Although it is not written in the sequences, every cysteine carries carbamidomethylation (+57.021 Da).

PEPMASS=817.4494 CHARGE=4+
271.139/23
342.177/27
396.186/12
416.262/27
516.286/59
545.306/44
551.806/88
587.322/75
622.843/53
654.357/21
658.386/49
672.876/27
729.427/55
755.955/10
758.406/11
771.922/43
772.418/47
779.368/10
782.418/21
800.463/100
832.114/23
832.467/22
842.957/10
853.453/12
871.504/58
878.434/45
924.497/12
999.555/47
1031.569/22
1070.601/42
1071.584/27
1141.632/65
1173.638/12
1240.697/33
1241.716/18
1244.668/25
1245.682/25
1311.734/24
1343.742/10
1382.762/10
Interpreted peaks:
416.262	y(3)
545.306	y(4)
658.386	y(5)
729.427	y(6)
800.463	y(7)
871.504	y(8)
999.555	y(9)
1070.601	y(10)
1141.632	y(11)
1240.697	y(12)
1311.734	y(13)
1382.762	y(14)
832.467	b(9)
1031.569	b(11)
516.286	b(11)^2
551.806	b(12)^2
1173.638	b(13)
587.322	b(13)^2
1244.668	b(14)
622.843	b(14)^2
1343.742	b(15)
771.922	b(17)^2
842.957	b(19)^2
271.139	int AAQ
342.177	int AAQA
772.418	b(17)^2 isotope
1245.682	b(14) isotope
Likeliest peptide: SLAGHPVVAAQAAAVQAAAAQAAVAAQAAALEQLR selected as M+1 [likely] / SLAGHPVVAAQAAAVQAAAAQ[Deamidated]AAVAAQAAALEQLR [long shot]
The 1 Da shift has two readings: isotope or deamidation.
From protein: AT-rich interactive domain-containing protein 3A (ARID3A, Q99856); Protein's organism: Homo sapiens; Observed mass: 3265.768 Da (M+1 peak)

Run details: Species sampled: Homo sapiens. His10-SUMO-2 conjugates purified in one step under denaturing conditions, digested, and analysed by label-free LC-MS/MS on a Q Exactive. For these spectra the fragmentation method was HCD.